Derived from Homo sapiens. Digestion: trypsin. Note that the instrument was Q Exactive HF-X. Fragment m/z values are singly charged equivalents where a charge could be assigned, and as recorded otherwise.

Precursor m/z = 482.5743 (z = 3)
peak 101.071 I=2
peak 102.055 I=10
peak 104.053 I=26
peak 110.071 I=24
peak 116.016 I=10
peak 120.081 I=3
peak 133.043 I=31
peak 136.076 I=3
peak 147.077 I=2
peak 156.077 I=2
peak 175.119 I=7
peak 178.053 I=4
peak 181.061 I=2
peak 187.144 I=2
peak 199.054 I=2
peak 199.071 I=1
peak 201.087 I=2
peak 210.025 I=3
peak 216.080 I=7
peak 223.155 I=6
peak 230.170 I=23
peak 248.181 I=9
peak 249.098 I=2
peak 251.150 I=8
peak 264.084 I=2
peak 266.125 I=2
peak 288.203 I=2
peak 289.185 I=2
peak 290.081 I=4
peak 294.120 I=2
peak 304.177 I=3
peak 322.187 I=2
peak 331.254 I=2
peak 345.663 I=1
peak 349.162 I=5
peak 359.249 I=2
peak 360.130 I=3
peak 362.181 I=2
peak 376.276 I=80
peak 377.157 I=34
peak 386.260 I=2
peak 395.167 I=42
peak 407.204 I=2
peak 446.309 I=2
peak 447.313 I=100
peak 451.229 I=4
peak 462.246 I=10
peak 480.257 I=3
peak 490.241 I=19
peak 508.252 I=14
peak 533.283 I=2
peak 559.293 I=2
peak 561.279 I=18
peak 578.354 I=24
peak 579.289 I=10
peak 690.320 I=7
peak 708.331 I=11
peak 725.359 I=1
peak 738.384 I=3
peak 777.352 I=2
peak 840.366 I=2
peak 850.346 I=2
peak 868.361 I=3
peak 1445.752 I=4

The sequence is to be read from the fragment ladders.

At charge 3+, a precursor m/z of 482.5743 gives a neutral mass of 1444.701 Da.

y ladder as read from the C-terminus, with water plus a proton (19.018) as the base:
y1 376.276: +357.258 = K(+229.16)
y2 447.313: +71.037 = A
y3 578.354: +131.041 = M
y4 738.384: +160.030 = C(+57.02)
Intact peptide (MH+) less the final y ion: 707.32 = residues not identified by this step

Starting from a proton (1.007), the b series reads from the N-terminus:
b 395.167: +394.160 = residues not identified by this step
b 508.252: +113.085 = L/I
b 579.289: +71.037 = A
b 708.331: +129.042 = E
b 868.361: +160.030 = C(+57.02)
The gap from the last b ion to the whole peptide (MH+, less water) is 559.34, which corresponds to residues not identified by this step

Putting the steps together: {394.160}LAEC[+57.0215]MAK[+229.1629]. This is not a full sequence. Any L could be I.

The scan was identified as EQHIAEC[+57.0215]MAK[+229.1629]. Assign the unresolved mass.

- EQH: calculated 394.160, observed 394.160
Calculated mass 1444.701 Da; observed 1444.701 Da.

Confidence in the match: confident
Assigned peaks:
| m/z | ion |
|---|---|
| 376.276 | y1 |
| 447.313 | y2 |
| 578.354 | y3 |
| 738.384 | y4 |
| 395.167 | b3 |
| 508.252 | b4 |
| 579.289 | b5 |
| 708.331 | b6 |
| 868.361 | b7 |
| 359.249 | y1-17 |
| 377.157 | b3-18 |
| 490.241 | b4-18 |
| 561.279 | b5-18 |
| 690.320 | b6-18 |
| 345.663 | b6-18^2 |
| 850.346 | b7-18 |
| 102.055 | a1 |
| 480.257 | a4 |
| 840.366 | a7 |
| 201.087 | internal AE |
| 223.155 | internal HI-28 |
| 251.150 | internal HI |
| 266.125 | internal QH |
| 290.081 | internal EC[+57.0215] |
| 322.187 | internal HIA |
| 451.229 | internal HIAE |
| 101.071 | Q immonium |
| 104.053 | M immonium |
| 110.071 | H immonium |
| 133.043 | C(cam) immonium |
| 230.170 | whole tag |